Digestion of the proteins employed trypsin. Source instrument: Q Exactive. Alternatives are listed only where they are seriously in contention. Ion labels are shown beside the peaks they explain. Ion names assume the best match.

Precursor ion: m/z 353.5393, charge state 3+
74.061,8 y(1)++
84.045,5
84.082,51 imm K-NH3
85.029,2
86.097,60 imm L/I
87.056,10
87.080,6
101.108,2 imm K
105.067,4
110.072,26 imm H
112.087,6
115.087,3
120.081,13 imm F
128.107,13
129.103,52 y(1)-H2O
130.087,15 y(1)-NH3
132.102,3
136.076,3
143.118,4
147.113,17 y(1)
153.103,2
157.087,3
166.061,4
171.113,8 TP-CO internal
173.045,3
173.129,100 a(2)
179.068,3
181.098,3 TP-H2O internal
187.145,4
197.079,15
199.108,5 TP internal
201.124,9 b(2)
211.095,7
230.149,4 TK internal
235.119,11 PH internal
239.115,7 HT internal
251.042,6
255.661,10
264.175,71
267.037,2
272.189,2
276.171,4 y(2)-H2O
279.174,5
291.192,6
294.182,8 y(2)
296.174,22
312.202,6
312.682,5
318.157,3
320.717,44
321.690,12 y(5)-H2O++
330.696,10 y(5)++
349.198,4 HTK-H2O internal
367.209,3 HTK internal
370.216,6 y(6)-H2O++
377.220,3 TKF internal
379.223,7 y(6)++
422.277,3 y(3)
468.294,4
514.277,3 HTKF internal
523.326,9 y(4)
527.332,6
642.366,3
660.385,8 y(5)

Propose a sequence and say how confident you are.
  SITPHTKFK - 0.99

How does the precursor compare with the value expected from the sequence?
The deviation from the calculated m/z of 353.5380 is +3.8 ppm.